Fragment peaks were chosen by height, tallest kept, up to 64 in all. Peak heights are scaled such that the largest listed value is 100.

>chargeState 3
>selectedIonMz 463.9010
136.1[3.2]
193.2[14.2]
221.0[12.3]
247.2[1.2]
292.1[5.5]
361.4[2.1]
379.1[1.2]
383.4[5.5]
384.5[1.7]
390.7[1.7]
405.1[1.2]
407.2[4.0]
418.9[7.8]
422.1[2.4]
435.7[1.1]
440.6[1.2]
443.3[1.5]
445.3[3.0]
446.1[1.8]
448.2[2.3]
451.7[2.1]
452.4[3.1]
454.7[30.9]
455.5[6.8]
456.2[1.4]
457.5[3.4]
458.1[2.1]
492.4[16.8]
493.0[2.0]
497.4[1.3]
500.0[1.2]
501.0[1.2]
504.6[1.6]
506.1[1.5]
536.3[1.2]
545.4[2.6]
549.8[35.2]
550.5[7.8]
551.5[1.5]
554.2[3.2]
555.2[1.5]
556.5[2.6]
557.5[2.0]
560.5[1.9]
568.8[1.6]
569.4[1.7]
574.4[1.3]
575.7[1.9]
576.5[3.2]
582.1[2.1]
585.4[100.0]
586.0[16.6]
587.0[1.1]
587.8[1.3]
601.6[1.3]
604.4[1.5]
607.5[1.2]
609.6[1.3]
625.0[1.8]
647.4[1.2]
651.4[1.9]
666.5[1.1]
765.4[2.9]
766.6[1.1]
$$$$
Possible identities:
* GYADFAPLGHSVR, probability 99%
Mods: none | Formula: C63H92N18O18 | Precursor mass error: -1.8 ppm | Explained intensity: 60% | Cleavages seen: 5 of 12
Annotation:
  136.1 Y immonium
  193.2 a2+
  221.0 b2+
  292.1 b3+
  383.4 y7++
  407.2 b4+
  418.9 y8++
  492.4 y9++
  549.8 y10++
  554.2 b5+
  585.4 y11++
  765.4 y7+
  766.6 y7+ 13C

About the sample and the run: Species listed for the study: Bathymodiolus thermophilus and Bathymodiolus azoricus. The sample: material: gill tissue. Proteins were cut into peptides with trypsin. Fragment tolerance: 0.5 m/z.